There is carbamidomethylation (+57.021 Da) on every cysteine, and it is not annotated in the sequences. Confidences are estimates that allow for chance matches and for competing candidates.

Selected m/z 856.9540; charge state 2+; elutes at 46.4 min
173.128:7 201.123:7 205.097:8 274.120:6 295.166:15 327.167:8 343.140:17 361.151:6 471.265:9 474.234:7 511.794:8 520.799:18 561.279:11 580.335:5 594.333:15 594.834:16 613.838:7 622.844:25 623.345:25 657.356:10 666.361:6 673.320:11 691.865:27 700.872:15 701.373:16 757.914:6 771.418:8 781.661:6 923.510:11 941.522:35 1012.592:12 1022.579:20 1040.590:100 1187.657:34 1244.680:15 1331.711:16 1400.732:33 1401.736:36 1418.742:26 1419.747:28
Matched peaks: 295.166 y2, 673.320 y6, 561.279 b5, 771.418 b7, 941.522 b9, 471.265 b9 2+, 1040.590 b10, 520.799 b10 2+, 1187.657 b11, 594.333 b11 2+, 1244.680 b12, 622.844 b12 2+, 1331.711 b13, 666.361 b13 2+, 1418.742 b14, 923.510 b9-H2O, 1022.579 b10-H2O, 511.794 b10-H2O 2+, 613.838 b12-H2O 2+, 657.356 b13-H2O 2+, 1400.732 b14-H2O, 700.872 b14-H2O 2+, 1012.592 a10, 173.128 int SI-CO, 201.123 int SI, 205.097 int GF, 594.834 b11 2+ 13C, 623.345 b12 2+ 13C, 701.373 b14-H2O 2+ 13C, 1401.736 b14-H2O 13C, 1419.747 b14 13C
Suggested sequence: EAGFRPLGLVFGSSIY
Conf.: almost certain, 99%
Mass error: +0.1 ppm
Organism: Ferrimicrobium acidiphilum
Peptide ends: one end was not made by the enzyme
Order not fixed by the main ion series: E1-R5, P6-L7, G8-L9, I15-Y16

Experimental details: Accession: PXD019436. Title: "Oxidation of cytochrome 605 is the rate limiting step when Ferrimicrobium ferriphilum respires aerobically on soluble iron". Species: Ferrimicrobium acidiphilum DSM 19497. Sample conditions: strain: DSM 19497; material: cells. The sample was digested using trypsin. The measurements used Orbitrap Fusion as the mass spectrometer and HCD for fragmentation.